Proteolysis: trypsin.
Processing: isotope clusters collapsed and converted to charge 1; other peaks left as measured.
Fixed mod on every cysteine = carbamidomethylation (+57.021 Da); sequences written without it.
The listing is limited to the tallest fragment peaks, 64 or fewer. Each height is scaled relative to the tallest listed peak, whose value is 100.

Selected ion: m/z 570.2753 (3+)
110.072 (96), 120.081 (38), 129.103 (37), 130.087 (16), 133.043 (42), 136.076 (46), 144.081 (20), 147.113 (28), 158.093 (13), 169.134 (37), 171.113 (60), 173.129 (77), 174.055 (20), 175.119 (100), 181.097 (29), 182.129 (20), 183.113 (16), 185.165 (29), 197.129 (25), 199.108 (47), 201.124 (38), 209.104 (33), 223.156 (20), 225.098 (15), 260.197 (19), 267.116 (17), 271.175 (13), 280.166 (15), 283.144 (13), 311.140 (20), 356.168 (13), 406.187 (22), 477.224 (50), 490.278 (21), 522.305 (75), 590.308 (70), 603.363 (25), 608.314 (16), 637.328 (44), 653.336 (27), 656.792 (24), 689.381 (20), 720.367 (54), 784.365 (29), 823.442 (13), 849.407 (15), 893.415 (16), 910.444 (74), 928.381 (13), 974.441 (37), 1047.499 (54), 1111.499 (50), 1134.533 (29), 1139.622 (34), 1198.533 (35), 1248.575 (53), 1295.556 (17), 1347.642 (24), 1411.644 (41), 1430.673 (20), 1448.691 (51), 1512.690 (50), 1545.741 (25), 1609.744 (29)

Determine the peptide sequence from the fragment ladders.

The precursor at m/z 570.2753, charge 3+, has a neutral mass of 1707.804 Da.

The y ladder begins at 19.018 (water plus a proton) and is read from the C-terminus:
y1 175.119: +156.101 = R
y ion 522.305: +347.186 = a gap that this step does not resolve
y ion 637.328: +115.023 = D
y ion 784.365: +147.037 = M(+15.99)
y ion 974.441: +190.076 = W(+3.99)
y ion 1111.499: +137.058 = H
y ion 1198.533: +87.034 = S
y ion 1411.644: +213.111 = a gap, perhaps G + R, or N + V
y ion 1512.690: +101.046 = T
y ion 1609.744: +97.054 = P
MH+ exceeds the last y ion by 99.07, corresponding to V

Partial sequence: VPT(213.111 Da)SHW(kyn)M(ox)D(347.186 Da)R.

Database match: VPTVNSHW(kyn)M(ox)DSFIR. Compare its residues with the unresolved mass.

The gap of 213.111 is VN, calculated 213.111.
The gap of 347.186 is SFI, calculated 347.185.
Peptide mass: 1707.804 Da (calculated).

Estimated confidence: strong
Assignments:
- 175.12: y1
- 110.07: immonium H
- 522.31: y4
- 910.44: y7-CH4SO
- 1047.50: y8-CH4SO
- 720.37: y6-CH4SO
- 1248.58: y10-CH4SO
- 1448.69: y12-CH4SO
- 1512.69: y12
- 1111.50: y8
- 637.33: y5
- 1411.64: y11
- 120.08: immonium F
- 974.44: y7
- 169.13: a2
- 1198.53: y9
- 1134.53: y9-CH4SO
- 1609.74: y13
- 784.37: y6
- 1545.74: y13-CH4SO
- 197.13: b2
- 656.79: y10++
- 1347.64: y11-CH4SO
- 1295.56: y10-NH3
- 280.17: b3-H2O
- 271.18: y2-NH3
- 158.09: y1-NH3